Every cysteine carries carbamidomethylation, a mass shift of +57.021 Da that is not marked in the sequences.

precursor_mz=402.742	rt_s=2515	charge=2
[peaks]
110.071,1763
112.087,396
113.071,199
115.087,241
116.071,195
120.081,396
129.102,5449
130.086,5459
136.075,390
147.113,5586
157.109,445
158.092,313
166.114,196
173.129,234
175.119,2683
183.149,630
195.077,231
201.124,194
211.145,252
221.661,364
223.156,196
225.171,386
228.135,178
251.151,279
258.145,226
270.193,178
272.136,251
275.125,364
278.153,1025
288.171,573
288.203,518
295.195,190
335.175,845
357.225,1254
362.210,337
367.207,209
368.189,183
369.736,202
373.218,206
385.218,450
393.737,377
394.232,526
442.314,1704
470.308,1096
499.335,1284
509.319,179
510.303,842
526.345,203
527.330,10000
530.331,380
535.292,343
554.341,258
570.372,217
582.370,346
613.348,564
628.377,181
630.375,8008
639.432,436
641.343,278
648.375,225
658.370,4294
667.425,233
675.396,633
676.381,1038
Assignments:
527.330  b5
630.375  a6
147.113  y1
130.086  y1-NH3
129.102  y1-H2O
658.370  b6
442.314  a4
499.335  a5
357.225  b3
470.308  b4
278.153  y2
335.175  y3
510.303  b5-NH3
394.232  p-NH3^2+
112.087  imm(R-NH3)
393.737  p-H2O^2+
535.292  y5
641.343  b6-NH3
173.129  internal IS-CO
258.145  internal SIG
648.375  y6
201.124  internal IS
509.319  b5-H2O
270.193  b2
Candidate: RISIGMK
Probability correct: 99%
PTMs: none; Chemical formula: C34H65N11O9S; Matched intensity: 74%; Bonds covered: 6 of 6; Protein: ATP-dependent Clp protease ATP-binding subunit ClpX (clpX, A0A857DL16); Protein positions: 95-101; Neutral mass: 803.469 Da; Residues the ladder does not order: none

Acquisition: Sampled organism(s): Dehalobacter restrictus. The digest was prepared with trypsin. The instrument in this experiment was Orbitrap Exploris 480; ions were fragmented by HCD.